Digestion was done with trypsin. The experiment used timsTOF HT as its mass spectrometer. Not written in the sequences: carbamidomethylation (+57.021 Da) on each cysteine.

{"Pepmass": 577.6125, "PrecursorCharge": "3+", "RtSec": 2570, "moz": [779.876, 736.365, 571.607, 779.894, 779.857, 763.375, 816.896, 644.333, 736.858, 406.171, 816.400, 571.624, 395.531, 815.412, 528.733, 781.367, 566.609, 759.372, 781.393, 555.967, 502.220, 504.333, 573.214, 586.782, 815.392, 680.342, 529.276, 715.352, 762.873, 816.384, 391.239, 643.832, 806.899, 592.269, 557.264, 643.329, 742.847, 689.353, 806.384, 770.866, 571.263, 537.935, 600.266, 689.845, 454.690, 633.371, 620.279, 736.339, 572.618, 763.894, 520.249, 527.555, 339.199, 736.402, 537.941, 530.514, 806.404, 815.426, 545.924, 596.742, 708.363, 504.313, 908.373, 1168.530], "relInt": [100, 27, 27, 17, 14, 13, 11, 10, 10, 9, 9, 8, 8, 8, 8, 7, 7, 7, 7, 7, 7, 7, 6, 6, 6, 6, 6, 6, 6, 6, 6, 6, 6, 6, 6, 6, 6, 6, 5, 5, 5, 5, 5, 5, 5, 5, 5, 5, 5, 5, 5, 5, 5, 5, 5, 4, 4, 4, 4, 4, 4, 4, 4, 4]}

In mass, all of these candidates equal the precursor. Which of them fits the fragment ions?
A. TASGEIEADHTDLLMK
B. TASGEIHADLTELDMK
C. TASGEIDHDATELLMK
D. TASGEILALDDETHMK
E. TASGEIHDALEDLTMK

Pick C, TASGEIDHDATELLMK.

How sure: firm, 99%
Fragment matches: 391.239 y3 | 454.690 b9-18(2+) | 504.313 y4 | 529.276 y9(2+) | 571.607 prec-18(3+) | 586.782 y10(2+) | 633.371 y5 | 643.329 y11(2+) | 643.832 y11(2+) isotope | 736.365 y13(2+) | 770.866 y14-18(2+) | 779.876 y14(2+) | 806.384 y15-18(2+) | 815.392 y15(2+) | 908.373 b9-18